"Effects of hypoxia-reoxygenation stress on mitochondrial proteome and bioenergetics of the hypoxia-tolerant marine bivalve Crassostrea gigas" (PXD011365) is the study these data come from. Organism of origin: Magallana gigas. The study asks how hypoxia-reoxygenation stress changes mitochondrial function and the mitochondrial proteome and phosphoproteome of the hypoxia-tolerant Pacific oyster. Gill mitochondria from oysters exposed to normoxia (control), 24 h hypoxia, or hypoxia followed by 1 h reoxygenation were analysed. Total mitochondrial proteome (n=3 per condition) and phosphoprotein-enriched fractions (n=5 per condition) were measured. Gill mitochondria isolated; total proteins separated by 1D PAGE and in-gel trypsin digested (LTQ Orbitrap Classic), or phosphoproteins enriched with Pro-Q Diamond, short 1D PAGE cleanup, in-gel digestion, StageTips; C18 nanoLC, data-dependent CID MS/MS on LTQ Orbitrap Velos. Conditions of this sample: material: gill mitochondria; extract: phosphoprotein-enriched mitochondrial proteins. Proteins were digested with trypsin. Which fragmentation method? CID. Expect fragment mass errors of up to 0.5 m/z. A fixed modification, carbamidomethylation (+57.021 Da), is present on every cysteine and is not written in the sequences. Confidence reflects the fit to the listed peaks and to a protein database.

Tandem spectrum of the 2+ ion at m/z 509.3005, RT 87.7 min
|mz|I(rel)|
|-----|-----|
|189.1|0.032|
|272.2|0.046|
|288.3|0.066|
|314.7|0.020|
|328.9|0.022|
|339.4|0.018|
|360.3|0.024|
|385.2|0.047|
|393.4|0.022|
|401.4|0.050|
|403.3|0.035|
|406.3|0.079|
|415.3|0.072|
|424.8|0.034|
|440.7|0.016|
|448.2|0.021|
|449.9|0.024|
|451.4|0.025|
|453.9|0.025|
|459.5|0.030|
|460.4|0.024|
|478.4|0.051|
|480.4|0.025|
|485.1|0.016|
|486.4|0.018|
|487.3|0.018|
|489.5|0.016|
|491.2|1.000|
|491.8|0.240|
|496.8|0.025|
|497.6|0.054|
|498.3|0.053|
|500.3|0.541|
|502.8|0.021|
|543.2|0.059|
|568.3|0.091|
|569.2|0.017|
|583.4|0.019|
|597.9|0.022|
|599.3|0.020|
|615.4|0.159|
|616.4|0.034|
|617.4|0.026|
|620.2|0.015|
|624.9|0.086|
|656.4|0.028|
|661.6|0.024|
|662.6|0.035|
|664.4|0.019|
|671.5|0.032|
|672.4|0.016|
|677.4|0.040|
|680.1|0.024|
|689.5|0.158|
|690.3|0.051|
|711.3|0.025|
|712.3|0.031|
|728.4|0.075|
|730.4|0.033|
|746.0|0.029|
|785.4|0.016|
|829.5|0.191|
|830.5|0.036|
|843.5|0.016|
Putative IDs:
- STTIDVLLR (0.99)
Modifications: none
Explained intensity: 21%
Precursor neutral mass: 1016.586 Da
Order not fixed by the main ion series: S1-T2, D5-V6
Labelled peaks: 189.1: b2; 272.2: b3-H2O; 288.3: y2; 385.2: b4-H2O; 401.4: y3; 403.3: b4; 599.3: b6-H2O; 615.4: y5; 616.4: y5 isotope; 712.3: b7-H2O; 728.4: y6; 730.4: b7; 829.5: y7; 830.5: y7 isotope; 843.5: b8